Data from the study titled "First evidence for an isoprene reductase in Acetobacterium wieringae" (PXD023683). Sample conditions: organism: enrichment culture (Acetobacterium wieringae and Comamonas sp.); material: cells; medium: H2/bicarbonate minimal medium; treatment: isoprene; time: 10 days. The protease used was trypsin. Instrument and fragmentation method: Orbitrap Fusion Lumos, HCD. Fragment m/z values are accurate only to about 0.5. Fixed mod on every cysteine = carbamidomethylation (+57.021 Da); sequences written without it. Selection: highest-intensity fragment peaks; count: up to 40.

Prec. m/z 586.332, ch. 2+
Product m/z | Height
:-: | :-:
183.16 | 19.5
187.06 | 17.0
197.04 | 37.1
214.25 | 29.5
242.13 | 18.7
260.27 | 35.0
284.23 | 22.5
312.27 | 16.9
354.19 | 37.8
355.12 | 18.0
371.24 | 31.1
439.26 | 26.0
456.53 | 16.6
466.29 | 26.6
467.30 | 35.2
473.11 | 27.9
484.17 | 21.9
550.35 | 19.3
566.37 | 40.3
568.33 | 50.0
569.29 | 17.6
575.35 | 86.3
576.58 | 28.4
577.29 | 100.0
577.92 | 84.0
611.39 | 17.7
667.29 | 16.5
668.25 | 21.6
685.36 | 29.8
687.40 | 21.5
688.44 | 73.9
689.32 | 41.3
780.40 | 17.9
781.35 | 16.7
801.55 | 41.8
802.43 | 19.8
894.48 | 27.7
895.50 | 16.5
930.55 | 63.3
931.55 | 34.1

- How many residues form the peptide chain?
  It contains 10 residues.

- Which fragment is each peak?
  a2 = 214.25; b2 = 242.13; y2 = 260.27; b3-NH3 = 354.19; b3 = 371.24; b4-H2O = 466.29; b4-NH3 = 467.30; y5 = 575.35; precursor-H2O^2 = 577.29; y6 = 688.44; y6 iso1 = 689.32; y7 = 801.55; y7 iso1 = 802.43; b8-H2O = 894.48; y8 = 930.55; y8 iso1 = 931.55

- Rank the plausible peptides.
  QLEILGEELK
Posterior probability: 99%

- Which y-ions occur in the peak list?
  y2, y5, y6, y7 and y8.

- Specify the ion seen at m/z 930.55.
  The signal at m/z 930.55 is annotated y8: the last 8 residues (EILGEELK), charge 1+.